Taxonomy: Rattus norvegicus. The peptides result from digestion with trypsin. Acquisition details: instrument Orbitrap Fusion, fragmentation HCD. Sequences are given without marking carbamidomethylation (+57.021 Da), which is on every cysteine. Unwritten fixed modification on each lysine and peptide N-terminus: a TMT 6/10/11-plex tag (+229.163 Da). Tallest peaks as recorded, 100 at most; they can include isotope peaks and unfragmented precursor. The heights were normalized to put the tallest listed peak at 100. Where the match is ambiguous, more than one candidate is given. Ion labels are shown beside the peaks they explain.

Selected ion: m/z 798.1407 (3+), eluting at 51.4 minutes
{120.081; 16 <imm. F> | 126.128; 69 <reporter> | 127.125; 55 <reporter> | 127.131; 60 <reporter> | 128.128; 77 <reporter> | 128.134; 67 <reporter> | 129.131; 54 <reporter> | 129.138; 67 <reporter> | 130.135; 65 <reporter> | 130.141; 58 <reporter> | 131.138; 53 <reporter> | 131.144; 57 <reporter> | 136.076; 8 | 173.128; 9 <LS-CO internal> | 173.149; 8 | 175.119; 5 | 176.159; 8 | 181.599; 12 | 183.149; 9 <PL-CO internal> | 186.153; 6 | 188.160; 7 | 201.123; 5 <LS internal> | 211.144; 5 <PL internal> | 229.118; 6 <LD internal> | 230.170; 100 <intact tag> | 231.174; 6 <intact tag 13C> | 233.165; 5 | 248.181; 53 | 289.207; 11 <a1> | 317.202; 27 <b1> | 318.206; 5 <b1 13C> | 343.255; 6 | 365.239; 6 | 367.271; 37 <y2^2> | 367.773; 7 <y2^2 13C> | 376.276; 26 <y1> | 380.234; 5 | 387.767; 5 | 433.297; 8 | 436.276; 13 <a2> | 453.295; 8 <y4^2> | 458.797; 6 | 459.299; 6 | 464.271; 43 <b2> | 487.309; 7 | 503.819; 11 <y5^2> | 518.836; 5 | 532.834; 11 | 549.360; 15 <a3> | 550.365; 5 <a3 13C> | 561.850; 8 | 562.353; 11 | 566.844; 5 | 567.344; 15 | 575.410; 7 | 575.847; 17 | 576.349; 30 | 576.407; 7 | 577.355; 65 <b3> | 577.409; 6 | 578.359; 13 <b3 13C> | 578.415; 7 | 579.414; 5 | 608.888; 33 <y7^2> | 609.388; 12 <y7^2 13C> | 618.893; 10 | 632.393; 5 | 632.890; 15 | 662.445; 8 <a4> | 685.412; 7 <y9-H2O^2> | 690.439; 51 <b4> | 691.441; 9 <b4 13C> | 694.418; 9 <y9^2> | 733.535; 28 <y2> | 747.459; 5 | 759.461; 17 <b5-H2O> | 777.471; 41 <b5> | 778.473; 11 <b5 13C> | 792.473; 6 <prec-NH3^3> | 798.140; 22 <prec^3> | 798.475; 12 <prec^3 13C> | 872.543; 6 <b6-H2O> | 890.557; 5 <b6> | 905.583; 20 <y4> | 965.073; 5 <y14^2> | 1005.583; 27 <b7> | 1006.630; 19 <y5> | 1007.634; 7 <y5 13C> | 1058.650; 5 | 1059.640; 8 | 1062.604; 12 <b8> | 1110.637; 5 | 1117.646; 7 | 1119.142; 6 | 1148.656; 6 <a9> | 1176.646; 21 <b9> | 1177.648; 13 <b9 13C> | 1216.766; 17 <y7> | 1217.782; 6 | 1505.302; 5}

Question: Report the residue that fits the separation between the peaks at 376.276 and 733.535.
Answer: The gap amounts to 357.259; the matching residue is lysine (K) with a TMT 6/10/11-plex tag at residue mass 357.258.

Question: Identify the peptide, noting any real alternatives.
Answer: SFLLSLDGNPLTGDKK [99%]

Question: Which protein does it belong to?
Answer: Sodium channel protein type 3 subunit alpha (Scn3a, P08104), residues 536 to 551.